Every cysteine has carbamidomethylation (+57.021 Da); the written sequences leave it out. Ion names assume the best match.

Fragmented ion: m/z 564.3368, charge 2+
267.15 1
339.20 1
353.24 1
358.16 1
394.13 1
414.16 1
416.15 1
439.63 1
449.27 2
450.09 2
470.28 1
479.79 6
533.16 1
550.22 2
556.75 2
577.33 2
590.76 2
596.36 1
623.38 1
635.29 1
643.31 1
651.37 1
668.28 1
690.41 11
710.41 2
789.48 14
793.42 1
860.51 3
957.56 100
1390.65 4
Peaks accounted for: 690.41 y6; 789.48 y7; 860.51 y8; 957.56 y9; 339.20 b4; 470.28 y9-18^2+
Match: GIPAVIESITK - 90%
Modifications: none | Matched intensity: 76% | Backbone bonds with an ion: 4 of 10 | Organism: Flavobacterium johnsoniae | Precursor neutral mass: 1126.659 Da

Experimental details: The biological source of the sample is Flavobacterium johnsoniae. The enzyme used for digestion was trypsin. Run on timsTOF Pro.